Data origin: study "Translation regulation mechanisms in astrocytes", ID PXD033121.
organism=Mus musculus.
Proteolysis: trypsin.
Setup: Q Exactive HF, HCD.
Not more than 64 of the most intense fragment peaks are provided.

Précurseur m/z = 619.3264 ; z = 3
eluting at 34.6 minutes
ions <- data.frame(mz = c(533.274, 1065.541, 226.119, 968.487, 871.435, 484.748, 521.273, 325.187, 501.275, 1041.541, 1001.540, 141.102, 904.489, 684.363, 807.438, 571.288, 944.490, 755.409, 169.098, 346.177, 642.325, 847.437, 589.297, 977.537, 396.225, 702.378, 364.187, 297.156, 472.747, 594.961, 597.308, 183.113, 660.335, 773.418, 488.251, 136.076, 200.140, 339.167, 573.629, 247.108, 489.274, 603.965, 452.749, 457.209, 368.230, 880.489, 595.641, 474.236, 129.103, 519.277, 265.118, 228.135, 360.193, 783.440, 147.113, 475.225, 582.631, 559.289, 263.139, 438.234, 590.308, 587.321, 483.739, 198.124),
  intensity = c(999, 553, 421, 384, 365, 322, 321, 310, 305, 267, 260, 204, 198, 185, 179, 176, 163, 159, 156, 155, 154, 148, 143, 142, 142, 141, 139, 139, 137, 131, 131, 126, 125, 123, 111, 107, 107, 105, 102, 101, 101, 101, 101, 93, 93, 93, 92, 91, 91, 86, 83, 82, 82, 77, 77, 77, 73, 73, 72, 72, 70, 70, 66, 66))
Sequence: no confident match
Neutral mass: 1854.957 Da